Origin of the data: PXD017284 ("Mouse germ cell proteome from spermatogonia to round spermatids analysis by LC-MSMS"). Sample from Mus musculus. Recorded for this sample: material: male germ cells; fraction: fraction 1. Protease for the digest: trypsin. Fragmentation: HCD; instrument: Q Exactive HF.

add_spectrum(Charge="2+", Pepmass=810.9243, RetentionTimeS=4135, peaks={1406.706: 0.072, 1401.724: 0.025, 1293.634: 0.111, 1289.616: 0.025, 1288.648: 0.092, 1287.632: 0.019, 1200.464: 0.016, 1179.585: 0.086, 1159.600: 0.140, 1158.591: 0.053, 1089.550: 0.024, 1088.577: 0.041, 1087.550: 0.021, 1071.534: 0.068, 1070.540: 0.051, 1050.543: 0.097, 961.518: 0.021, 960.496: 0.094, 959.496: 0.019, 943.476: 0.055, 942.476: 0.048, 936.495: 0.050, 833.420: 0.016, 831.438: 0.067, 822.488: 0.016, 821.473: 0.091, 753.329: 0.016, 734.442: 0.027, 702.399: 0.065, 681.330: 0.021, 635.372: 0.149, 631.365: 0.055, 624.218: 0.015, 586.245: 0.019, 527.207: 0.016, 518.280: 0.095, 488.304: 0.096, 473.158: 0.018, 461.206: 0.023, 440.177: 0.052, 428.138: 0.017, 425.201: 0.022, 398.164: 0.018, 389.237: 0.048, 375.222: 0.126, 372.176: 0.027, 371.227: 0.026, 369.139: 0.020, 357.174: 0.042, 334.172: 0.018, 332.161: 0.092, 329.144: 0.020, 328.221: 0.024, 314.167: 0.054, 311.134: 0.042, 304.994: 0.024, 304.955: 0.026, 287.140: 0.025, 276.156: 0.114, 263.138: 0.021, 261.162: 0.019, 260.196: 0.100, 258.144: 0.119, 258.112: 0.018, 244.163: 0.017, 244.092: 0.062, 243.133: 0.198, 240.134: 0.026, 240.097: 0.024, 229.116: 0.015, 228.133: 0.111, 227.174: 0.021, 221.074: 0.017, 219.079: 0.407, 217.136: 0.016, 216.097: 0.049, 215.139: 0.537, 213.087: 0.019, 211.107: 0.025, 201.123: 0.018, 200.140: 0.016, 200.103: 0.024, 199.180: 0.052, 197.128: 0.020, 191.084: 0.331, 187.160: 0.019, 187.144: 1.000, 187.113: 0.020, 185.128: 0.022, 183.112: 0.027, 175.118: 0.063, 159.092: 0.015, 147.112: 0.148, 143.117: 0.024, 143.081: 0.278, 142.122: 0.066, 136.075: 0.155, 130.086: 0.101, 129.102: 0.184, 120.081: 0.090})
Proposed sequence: TILNENDSVFLVEK
Reliability: 0.99
Other candidates: none found
Matched intensity: 50%
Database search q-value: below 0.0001
Protein match: Protein zwilch homolog (Zwilch, Q8R060)
Organism: Mus musculus
Precursor neutral mass: 1619.834 Da
Residues the ladder does not order: T1-I2
Identified fragments:
ion	m/z
immonium F	120.081
y1-H2O	129.102
y1-NH3	130.086
y1	147.112
a2	187.144
b2-H2O	197.128
IL-CO internal	199.180
LN-CO internal	200.140
VE-CO internal	201.123
VE-H2O internal	211.107
b2	215.139
NE-CO internal	216.097
IL internal	227.174
LN internal	228.133
VE internal	229.116
NE internal	244.092
y2-H2O	258.144
y2	276.156
b3	328.221
SVF internal	334.172
LNE internal	357.174
y3	375.222
NEND internal	473.158
y4	488.304
y5	635.372
y6	734.442
y7	821.473
y8	936.495
y9	1050.543
y10	1179.585
y11	1293.634
y12	1406.706